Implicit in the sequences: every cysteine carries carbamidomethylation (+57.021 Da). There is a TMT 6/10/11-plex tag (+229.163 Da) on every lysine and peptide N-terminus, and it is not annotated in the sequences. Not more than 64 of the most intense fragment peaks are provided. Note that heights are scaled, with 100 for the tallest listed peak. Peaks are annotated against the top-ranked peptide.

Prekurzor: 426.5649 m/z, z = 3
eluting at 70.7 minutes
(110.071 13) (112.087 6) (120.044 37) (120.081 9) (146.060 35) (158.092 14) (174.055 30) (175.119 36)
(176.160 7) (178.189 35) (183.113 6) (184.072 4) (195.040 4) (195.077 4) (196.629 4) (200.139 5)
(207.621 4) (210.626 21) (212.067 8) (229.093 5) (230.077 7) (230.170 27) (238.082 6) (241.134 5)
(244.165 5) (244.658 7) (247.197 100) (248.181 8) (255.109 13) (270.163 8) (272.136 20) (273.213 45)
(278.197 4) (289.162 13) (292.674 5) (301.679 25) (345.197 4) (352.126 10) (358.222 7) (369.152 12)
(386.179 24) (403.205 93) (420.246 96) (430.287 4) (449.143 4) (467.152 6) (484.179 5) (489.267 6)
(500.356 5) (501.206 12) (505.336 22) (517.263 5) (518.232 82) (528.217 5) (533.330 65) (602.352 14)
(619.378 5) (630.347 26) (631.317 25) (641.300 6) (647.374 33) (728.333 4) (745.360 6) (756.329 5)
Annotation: {"175.119": "y1 +R", "289.162": "y2 +N", "403.205": "y3 +N", "518.232": "y4 +D", "631.317": "y5 +L", "745.360": "y6 +N", "420.246": "b1 +W(+3.99)", "533.330": "b2 +I", "647.374": "b3 +N", "158.092": "y1-NH3", "272.136": "y2-NH3", "386.179": "y3-NH3", "501.206": "y4-NH3", "728.333": "y6-NH3", "630.347": "b3-NH3", "505.336": "a2", "619.378": "a3", "229.093": "int NN", "230.077": "int DN", "112.087": "immonium R-NH3", "230.170": "cleaved tag"}
Putative peptide: W(+3.99)INLDNNR - highly likely
Chemical formula: C52[13C]4H89N16[15N]O17
Error: +0.1 ppm
Matched intensity: 53%
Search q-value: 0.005
Protein match: Prolargin (PRELP, P51888)
Position in protein: 130-137
Precursor neutral mass: 1276.673 Da
Order not fixed by the main ion series: none

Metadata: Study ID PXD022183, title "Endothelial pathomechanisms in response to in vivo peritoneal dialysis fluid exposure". Organism: Homo sapiens. For digestion, trypsin was used. The instrument in this experiment was Q Exactive; ions were fragmented by HCD.